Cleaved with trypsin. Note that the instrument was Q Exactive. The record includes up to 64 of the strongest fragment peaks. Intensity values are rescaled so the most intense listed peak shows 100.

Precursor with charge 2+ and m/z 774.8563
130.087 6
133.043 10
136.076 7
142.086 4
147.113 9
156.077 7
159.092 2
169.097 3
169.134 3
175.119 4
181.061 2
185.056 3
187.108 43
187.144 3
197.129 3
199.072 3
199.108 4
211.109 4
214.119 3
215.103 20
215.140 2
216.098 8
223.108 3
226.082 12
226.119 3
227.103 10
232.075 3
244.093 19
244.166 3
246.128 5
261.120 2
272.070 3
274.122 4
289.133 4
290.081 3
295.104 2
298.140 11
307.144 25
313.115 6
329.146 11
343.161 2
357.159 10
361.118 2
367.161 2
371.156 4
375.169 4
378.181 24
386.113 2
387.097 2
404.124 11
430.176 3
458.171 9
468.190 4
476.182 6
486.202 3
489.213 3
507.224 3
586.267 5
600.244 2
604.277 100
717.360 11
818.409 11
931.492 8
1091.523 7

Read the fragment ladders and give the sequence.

With a charge of 2+, the precursor at m/z 774.8563 amounts to 1547.698 Da as a neutral molecule.

y series (read from the C-terminus; start 19.018, water plus a proton):
y1 147.113: +128.095 = K
y2 307.144: +160.031 = C(+57.02)
y3 378.181: +71.037 = A
y4 507.224: +129.043 = E
y5 604.277: +97.053 = P
y6 717.360: +113.083 = L/I
y7 818.409: +101.049 = T
y8 931.492: +113.083 = L/I
y9 1091.523: +160.031 = C(+57.02)
Taking the last y ion from MH+ leaves 457.18 = a gap, not read here

b ions in order from the N-terminus, measured from a proton (1.007):
b2 215.103: +214.096 = perhaps D + V (order unknown)
b3 329.146: +114.043 = N

Between the cleavages of b 329.146 and y 1091.523, by the precursor mass: 129.04 = E

These steps get as far as <214.096>NEC[+57.0215]LTLPEAC[+57.0215]K, leaving the gaps open. Leu and Ile weigh the same, so both are written L.

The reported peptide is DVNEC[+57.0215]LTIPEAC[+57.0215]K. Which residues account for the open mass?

214.096: DV, 214.095 by calculation
Its calculated mass is 1547.696 Da, and the precursor gives 1547.698.

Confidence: very high, 99%
Peak identities: 130.087 -> y1-NH3 | 133.043 -> immonium C(cam) | 147.113 -> y1 | 187.108 -> a2 | 187.144 -> internal-LT-CO | 197.129 -> internal-LT-H2O | 199.108 -> internal-PE-CO | 214.119 -> internal-VN | 215.103 -> b2 | 215.140 -> internal-LT | 216.098 -> internal-NE-CO | 226.082 -> internal-NE-H2O | 227.103 -> internal-PE | 232.075 -> internal-AC[+57.0215] | 244.093 -> internal-NE | 246.128 -> internal-C[+57.0215]L-CO | 272.070 -> internal-EC[+57.0215]-H2O | 274.122 -> internal-C[+57.0215]L | 289.133 -> y2-H2O | 290.081 -> internal-EC[+57.0215] | 298.140 -> internal-PEA | 307.144 -> y2 | 329.146 -> b3 | 343.161 -> internal-VNE | 357.159 -> internal-C[+57.0215]LT-H2O | 361.118 -> internal-EAC[+57.0215] | 375.169 -> internal-C[+57.0215]LT | 378.181 -> y3 | 386.113 -> internal-NEC[+57.0215]-H2O | 404.124 -> internal-NEC[+57.0215] | 458.171 -> internal-PEAC[+57.0215] | 489.213 -> y4-H2O | 507.224 -> y4 | 586.267 -> y5-H2O | 604.277 -> y5 | 717.360 -> y6 | 818.409 -> y7 | 931.492 -> y8 | 1091.523 -> y9